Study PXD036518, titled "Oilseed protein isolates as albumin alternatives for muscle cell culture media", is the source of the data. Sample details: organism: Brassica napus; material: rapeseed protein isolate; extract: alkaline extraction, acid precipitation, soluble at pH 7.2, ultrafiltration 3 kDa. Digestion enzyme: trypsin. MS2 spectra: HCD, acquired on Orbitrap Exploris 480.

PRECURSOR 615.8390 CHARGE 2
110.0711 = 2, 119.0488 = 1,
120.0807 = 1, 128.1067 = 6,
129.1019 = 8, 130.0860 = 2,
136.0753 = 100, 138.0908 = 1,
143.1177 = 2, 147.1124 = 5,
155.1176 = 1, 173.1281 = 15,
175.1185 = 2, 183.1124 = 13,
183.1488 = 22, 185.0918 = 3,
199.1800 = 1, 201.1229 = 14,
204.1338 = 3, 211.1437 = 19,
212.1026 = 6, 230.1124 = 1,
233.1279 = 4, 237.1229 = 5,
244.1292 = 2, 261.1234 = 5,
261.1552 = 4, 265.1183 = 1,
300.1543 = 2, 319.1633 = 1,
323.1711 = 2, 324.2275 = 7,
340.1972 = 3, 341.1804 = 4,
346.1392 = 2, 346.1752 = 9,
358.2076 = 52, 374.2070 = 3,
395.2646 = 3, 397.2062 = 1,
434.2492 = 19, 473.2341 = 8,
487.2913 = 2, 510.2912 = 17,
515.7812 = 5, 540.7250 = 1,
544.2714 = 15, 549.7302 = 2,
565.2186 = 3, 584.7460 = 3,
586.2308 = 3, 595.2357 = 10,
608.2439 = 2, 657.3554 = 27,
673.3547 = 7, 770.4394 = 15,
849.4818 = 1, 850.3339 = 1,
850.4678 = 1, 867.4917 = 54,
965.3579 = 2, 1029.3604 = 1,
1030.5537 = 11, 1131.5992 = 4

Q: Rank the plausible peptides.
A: VTYPIIADPNK
Estimated probability: 0.99

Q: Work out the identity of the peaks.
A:
  147.1124 y1+
  261.1552 y2+
  358.2076 y3+
  473.2341 y4+
  544.2714 y5+
  657.3554 y6+
  770.4394 y7+
  867.4917 y8+
  434.2492 y8++
  1030.5537 y9+
  515.7812 y9++
  1131.5992 y10+
  201.1229 b2+
  129.1019 y1-H2O+
  130.0860 y1-NH3+
  244.1292 y2-NH3+
  340.1972 y3-H2O+
  341.1804 y3-NH3+
  849.4818 y8-H2O+
  850.4678 y8-NH3+
  183.1124 b2-H2O+
  346.1752 b3-H2O+
  173.1281 a2+
  183.1488 PI-CO internal
  211.1437 PI internal
  212.1026 PN internal
  233.1279 YP-CO internal
  237.1229 TY-CO internal
  261.1234 YP internal
  265.1183 TY internal
  300.1543 IAD internal
  324.2275 PII internal
  374.2070 YPI internal
  395.2646 PIIA internal
  397.2062 IADP internal
  487.2913 YPII internal
  510.2912 PIIAD internal
  136.0753 imm(Y)

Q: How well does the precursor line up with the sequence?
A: The theoretical value, m/z 615.8401, yields a relative error of -1.7 ppm.

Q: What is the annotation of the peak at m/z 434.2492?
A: m/z 434.2492 is identified as y8++, representing the last 8 residues (PIIADPNK), charge 2+.

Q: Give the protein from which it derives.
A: thioredoxin-dependent peroxiredoxin (HID58_018435, A0ABQ8D9V1, Brassica napus), residues 96 to 106 (not unique: other genes encoding it, 5).